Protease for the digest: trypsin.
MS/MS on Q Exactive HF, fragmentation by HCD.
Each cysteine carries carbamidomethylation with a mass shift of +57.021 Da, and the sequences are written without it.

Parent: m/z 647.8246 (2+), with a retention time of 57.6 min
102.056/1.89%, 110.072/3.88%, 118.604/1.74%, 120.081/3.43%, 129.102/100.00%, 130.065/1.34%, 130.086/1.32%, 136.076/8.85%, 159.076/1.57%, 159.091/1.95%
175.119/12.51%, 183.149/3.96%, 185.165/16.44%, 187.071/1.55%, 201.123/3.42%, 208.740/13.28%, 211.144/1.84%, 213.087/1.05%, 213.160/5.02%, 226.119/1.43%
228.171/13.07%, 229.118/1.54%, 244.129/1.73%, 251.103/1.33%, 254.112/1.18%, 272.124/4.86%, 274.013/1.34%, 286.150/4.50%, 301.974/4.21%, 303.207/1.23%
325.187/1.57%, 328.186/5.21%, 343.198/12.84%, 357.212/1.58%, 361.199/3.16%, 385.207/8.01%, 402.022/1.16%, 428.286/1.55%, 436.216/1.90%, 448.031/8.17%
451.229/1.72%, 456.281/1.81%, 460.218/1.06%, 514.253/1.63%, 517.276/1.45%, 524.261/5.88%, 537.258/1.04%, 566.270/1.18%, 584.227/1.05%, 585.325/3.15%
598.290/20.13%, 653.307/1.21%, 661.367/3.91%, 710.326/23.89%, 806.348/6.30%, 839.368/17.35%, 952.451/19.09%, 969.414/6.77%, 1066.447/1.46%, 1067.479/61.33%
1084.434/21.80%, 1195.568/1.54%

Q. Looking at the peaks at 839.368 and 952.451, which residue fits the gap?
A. Peak-to-peak difference 113.083; matches leucine or isoleucine (L/I), residue mass 113.084.

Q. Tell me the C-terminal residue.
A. That is arginine (R).

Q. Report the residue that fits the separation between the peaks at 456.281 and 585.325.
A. The gap amounts to 129.044; the matching residue is glutamate (E) at residue mass 129.043.

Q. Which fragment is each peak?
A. 102.056 is imm E, 136.076 is imm Y, 159.076 is int EG-CO, 159.091 is imm W, 175.119 is y1, 187.071 is int EG, 201.123 is int DL-CO, 211.144 is b2-NH3, 228.171 is b2, 229.118 is int DL, 244.129 is int KD, 325.187 is b3-H2O, 343.198 is b3, 357.212 is int KDL, 361.199 is y2, 428.286 is a4, 456.281 is b4, 524.261 is y3, 585.325 is b5, 598.290 is y9++, 653.307 is y4, 710.326 is y5, 839.368 is y6, 952.451 is y7, 1067.479 is y8, 1195.568 is y9

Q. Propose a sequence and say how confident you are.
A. VKDLEGEYWR (confidence 0.99)
Apparently also in the isolation window: VIDYCELNDR, 2+, precursor 648.80. Ions: 213.160 is b2, 328.186 is b3, 517.276 is y4, 806.348 is y6, 969.414 is y7, 1084.434 is y8